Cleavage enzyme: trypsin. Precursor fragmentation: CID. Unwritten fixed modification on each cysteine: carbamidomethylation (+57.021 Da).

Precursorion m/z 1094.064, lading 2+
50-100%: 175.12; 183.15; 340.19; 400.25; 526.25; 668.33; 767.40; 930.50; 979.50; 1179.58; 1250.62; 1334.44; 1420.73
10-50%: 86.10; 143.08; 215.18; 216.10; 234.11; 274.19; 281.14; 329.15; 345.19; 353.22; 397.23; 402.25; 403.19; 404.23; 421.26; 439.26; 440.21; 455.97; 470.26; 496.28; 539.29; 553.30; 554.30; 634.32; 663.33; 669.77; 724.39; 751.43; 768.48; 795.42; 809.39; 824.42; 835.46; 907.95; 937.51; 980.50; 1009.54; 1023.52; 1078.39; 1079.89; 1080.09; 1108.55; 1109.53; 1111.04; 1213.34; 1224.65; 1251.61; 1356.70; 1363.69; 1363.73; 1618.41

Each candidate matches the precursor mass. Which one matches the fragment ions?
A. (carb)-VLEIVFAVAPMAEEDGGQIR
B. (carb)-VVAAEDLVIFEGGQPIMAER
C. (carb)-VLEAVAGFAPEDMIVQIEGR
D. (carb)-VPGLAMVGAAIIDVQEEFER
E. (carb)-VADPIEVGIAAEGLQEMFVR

Candidate E.

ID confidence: probable
Ion assignments: 767.40: b7; 1179.58: y10; 1250.62: y11; 668.33: b6; 979.50: y8; 1420.73: y13; 340.19: int PIE; 175.12: y1; 143.08: b1; 824.42: b8; 439.26: int PIEV; 1363.69: y12; 496.28: int PIEVG; 329.15: b3; 539.29: b5; 86.10: imm L/I; 421.26: y3; 937.51: b9; 274.19: y2; 1108.55: y9; 809.39: y6; 404.23: y3-NH3; 663.33: y5-H2O